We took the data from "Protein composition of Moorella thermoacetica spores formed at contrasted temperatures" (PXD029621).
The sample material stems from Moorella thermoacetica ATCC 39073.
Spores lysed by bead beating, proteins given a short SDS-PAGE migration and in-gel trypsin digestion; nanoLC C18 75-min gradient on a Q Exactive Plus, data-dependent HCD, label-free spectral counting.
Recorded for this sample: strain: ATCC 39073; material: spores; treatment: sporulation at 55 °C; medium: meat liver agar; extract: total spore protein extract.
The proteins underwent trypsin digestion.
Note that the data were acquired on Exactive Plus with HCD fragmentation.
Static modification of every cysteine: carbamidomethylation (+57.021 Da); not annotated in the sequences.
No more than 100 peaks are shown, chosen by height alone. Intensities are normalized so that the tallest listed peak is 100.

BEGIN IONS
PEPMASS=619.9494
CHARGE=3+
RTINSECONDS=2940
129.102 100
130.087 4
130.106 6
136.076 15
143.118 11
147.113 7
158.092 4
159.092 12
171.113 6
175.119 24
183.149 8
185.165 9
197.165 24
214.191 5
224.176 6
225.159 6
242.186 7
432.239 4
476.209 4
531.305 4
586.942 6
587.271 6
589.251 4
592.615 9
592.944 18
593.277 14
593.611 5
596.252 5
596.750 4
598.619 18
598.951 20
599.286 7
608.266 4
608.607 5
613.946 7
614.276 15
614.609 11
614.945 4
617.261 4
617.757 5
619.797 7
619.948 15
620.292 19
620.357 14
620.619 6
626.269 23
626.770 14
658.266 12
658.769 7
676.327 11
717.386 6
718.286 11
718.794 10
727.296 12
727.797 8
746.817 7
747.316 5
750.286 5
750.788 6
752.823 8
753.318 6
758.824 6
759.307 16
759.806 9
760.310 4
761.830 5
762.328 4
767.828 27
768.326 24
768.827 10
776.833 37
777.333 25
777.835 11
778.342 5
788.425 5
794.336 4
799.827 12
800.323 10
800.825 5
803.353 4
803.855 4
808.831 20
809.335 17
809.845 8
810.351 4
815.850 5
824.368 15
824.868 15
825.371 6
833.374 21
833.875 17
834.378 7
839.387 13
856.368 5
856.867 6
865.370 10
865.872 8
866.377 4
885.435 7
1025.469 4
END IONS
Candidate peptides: {"KIVSDGNGM[Oxidation]NAWVAWR + a calcium ion in place of two protons (+37.947 Da) (site open)": 0.90}
Observed mass: 1856.826 Da
Assignments: [(158.092, "y1-NH3"), (159.092, "imm W"), (175.119, "y1"), (214.191, "a2"), (224.176, "b2-H2O"), (225.159, "b2-NH3"), (242.186, "b2"), (432.239, "y3"), (531.305, "y4"), (598.619, "precursor-CH4SO 3+"), (598.951, "precursor-CH4SO 3+ 13C"), (599.286, "precursor-CH4SO 3+ 13C2"), (613.946, "precursor-H2O 3+"), (614.276, "precursor-NH3 3+"), (614.609, "precursor-NH3 3+ 13C"), (614.945, "precursor-NH3 3+ 13C2"), (717.386, "y5"), (750.286, "y13-H2O 2+"), (750.788, "y13-NH3 2+"), (759.307, "y13 2+"), (759.806, "y13 2+ 13C"), (760.310, "y13 2+ 13C2"), (776.833, "y14-CH4SO 2+"), (777.333, "y14-CH4SO 2+ 13C"), (777.835, "y14-CH4SO 2+ 13C2"), (778.342, "y14-CH4SO 2+ 13C3"), (788.425, "y6"), (799.827, "y14-H2O 2+"), (800.323, "y14-H2O 2+ 13C"), (800.825, "y14-H2O 2+ 13C2"), (808.831, "y14 2+"), (809.335, "y14 2+ 13C"), (833.374, "b15-H2O 2+"), (833.875, "b15-H2O 2+ 13C"), (834.378, "b15-H2O 2+ 13C2"), (856.368, "y15-H2O 2+"), (856.867, "y15-NH3 2+"), (865.370, "y15 2+"), (865.872, "y15 2+ 13C"), (866.377, "y15 2+ 13C2"), (885.435, "y7-NH3")]